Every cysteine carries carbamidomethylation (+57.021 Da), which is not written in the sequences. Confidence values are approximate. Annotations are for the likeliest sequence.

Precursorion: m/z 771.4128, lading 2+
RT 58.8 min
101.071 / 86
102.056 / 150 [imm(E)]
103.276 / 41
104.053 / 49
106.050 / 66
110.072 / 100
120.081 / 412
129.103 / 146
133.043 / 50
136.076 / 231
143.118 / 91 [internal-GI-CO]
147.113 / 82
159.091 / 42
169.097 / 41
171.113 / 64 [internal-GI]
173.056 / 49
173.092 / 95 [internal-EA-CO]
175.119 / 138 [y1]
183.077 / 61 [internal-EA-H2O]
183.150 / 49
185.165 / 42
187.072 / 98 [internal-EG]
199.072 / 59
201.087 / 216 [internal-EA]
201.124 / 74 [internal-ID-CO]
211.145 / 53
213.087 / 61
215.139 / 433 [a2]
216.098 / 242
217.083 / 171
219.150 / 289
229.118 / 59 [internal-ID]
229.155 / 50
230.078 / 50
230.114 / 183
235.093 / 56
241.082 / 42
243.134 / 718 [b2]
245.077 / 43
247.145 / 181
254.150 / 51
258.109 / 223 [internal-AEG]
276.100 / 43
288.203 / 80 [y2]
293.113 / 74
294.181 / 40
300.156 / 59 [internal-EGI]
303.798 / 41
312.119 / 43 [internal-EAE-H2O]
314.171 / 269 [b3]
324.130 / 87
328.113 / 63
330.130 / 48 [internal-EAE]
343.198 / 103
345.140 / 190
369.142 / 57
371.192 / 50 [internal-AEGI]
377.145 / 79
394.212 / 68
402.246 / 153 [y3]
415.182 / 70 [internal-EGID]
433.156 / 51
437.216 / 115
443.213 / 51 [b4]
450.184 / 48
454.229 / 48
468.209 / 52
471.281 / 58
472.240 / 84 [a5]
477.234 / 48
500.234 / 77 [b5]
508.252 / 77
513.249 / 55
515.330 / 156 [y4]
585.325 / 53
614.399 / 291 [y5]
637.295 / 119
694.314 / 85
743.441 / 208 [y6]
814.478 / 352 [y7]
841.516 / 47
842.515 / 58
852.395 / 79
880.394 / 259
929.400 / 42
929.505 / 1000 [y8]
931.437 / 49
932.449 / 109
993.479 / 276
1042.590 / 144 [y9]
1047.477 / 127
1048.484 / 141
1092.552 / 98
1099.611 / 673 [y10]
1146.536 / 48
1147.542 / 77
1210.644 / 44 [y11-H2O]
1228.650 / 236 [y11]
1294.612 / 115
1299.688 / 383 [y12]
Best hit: LEAEGIDAEVINLR
Posterior probability: 99%
Other possibilities: -
Molecular formula: C66H112N18O24
Intensity explained: 53%
Bond coverage: 12 of 13
Order not shown by the fragments: L1-E2

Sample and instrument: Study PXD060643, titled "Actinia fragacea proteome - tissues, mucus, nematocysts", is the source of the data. The analysed material came from Actinia fragacea. Recorded for this sample: extract: SDT buffer protein extract, trypsin digest. The enzyme used for digestion was trypsin. Instrument used: Q Exactive HF. Fragmentation used: HCD.